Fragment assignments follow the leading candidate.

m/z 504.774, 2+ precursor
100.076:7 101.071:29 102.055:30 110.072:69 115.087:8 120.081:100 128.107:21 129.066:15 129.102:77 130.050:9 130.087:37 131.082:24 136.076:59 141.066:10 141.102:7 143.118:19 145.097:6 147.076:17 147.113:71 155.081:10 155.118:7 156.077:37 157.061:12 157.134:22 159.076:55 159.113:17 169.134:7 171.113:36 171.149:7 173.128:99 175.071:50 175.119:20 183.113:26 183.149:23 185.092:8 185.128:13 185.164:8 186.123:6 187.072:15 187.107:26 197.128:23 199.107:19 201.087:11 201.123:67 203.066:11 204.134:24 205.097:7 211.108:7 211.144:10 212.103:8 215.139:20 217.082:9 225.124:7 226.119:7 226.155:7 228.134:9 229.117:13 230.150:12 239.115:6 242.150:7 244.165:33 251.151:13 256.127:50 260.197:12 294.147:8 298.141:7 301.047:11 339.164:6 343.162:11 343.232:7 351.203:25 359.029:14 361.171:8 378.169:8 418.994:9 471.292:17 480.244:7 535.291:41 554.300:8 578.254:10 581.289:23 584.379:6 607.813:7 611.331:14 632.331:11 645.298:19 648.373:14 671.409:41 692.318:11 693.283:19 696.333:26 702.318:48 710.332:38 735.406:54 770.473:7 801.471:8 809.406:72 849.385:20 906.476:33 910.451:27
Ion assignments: y1 (147.113), y2 (260.197), y5 (535.291), y6 (648.373), y7 (735.406), b2 (175.071), b4 (361.171), y1-18 (129.102), y1-17 (130.087), y3-64 (343.232), y5-64 (471.292), y6-64 (584.379), y7-64 (671.409), y8-64 (770.473), b2-18 (157.061), b3-18 (256.127), b4-18 (343.162), a2 (147.076)
Top hit: SSVSLGAM(+15.99)LK [confident]
Matched intensity: 24% | Cleavages seen: 6 of 9 | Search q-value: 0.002 | Source protein: Regulator of G-protein signaling 9a isoform X1 (rgs9a, A0AC58IZN6) | Position in protein: 243-252 | Residues the ladder does not order: G6-M8

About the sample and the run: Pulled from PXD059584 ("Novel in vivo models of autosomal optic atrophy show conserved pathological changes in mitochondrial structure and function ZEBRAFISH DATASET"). Origin (species): Danio rerio. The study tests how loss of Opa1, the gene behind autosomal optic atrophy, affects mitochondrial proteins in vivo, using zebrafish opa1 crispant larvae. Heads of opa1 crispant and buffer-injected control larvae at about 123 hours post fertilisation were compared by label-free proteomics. Experimental condition: material: larval heads. The digest was prepared with trypsin. The spectra were recorded on Q Exactive. Where isotope peaks gave a fragment's charge, it was converted to its singly charged m/z.